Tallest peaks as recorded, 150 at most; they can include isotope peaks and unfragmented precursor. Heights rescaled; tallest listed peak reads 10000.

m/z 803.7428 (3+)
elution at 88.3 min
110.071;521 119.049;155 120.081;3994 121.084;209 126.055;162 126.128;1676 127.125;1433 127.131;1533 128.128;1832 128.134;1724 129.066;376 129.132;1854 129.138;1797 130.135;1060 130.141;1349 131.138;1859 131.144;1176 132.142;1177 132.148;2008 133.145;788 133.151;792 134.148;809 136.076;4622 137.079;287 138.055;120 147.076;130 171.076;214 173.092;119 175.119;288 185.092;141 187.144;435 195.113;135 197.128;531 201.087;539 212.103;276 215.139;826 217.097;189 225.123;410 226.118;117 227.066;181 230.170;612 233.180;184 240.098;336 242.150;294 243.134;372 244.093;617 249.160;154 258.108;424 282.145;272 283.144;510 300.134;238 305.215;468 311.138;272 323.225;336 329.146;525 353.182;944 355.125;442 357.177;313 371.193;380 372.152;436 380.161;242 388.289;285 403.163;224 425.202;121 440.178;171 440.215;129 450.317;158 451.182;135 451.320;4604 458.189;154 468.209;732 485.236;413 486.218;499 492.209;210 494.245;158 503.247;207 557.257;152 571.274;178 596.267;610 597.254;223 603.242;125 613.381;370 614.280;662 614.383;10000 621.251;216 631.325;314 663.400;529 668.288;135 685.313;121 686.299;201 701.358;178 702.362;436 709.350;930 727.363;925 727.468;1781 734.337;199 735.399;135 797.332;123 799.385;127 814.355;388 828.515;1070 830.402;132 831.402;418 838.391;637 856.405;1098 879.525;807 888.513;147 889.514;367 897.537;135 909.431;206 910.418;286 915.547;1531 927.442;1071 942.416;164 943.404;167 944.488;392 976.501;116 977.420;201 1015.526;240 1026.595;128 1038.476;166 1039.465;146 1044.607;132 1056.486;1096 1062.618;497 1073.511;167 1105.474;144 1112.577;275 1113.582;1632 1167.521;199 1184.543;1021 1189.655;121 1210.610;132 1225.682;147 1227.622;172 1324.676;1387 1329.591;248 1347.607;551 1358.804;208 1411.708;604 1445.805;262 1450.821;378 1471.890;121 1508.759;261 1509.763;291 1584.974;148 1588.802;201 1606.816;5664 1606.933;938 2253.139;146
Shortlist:
- ELQDQLEAEQYFSTLYK(tmtpro)	secure
Molecular formula: C103[13C]7H166N22[15N]2O36; Calculated mass: 2408.2072 Da; Precursor mass error: -0.3 ppm; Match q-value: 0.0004
Assignments:
- 451.32: y1
- 614.38: y2
- 727.47: y3
- 828.52: y4
- 915.55: y5
- 1062.62: y6
- 1225.68: y7
- 243.13: b2
- 371.19: b3
- 486.22: b4
- 614.28: b5
- 727.36: b6
- 856.41: b7
- 927.44: b8
- 1056.49: b9
- 1184.54: b10
- 1347.61: b11
- 897.54: y5-H2O
- 1044.61: y6-H2O
- 225.12: b2-H2O
- 353.18: b3-H2O
- 468.21: b4-H2O
- 596.27: b5-H2O
- 597.25: b5-NH3
- 709.35: b6-H2O
- 838.39: b7-H2O
- 909.43: b8-H2O
- 910.42: b8-NH3
- 1038.48: b9-H2O
- 1039.47: b9-NH3
- 1167.52: b10-NH3
- 1329.59: b11-H2O
- 215.14: a2
- 173.09: internal EA-CO
- 201.09: internal EA
- 240.10: internal EQ-H2O
- 242.15: internal LQ
- 244.09: internal QD
- 258.11: internal EQ
- 283.14: internal YF-CO
- 311.14: internal YF
- 329.15: internal AEQ
- 357.18: internal LQD
- 372.15: internal QDQ
- 458.19: internal EAEQ
- 485.24: internal LQDQ
- 492.21: internal AEQY
- 120.08: Imm-F
- 136.08: Imm-Y
- 305.22: tag ion
- 126.13: reporter ion
- 127.13: reporter ion
- 127.13: reporter ion
- 128.13: reporter ion
- 128.13: reporter ion
- 129.13: reporter ion
- 129.14: reporter ion
- 130.14: reporter ion
- 130.14: reporter ion
- 131.14: reporter ion
- 131.14: reporter ion
- 132.14: reporter ion
- 132.15: reporter ion
- 133.15: reporter ion
- 133.15: reporter ion
- 134.15: reporter ion
- 121.08: Imm-F isotope
- 137.08: Imm-Y isotope

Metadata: Source species: Rattus norvegicus. Recorded for this sample: material: hippocampus; time: young adult (8 weeks old at start); tmt mix: ethanol gavage and water gavage rats; fraction: 16. Digest: trypsin. Spectrometer: Q Exactive HF.